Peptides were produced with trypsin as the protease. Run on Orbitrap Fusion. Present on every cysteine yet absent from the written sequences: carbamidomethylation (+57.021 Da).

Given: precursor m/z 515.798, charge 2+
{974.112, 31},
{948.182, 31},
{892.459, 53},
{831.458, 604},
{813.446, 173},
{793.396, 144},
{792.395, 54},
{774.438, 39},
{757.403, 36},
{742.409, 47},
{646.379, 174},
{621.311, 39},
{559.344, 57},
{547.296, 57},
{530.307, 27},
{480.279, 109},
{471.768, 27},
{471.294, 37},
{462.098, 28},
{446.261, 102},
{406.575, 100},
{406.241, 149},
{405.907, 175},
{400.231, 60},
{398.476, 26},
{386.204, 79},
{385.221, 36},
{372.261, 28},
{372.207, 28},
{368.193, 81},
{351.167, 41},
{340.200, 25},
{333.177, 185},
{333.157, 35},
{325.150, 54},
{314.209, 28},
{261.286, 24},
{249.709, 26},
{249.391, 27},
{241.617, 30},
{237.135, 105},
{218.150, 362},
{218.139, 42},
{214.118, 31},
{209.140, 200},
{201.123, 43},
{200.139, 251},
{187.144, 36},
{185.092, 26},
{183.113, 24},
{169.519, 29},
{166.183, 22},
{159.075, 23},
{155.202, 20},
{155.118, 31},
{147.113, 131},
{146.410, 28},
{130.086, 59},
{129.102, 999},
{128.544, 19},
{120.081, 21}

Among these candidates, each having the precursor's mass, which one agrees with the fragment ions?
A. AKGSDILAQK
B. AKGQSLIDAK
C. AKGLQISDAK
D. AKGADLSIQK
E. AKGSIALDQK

B

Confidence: 99%
Peak assignments:
129.10,y1-H2O
130.09,y1-NH3
147.11,y1
183.11,b2-NH3
200.14,b2
201.12,y2-NH3
218.15,y2
314.21,int. SLI
333.18,y3
368.19,b4-NH3
385.22,b4
386.20,int. GQSL
446.26,y4
471.77,y9-NH3 2+
480.28,y9 2+
559.34,y5
646.38,y6
757.40,y7-NH3
774.44,y7
813.45,b8
831.46,y8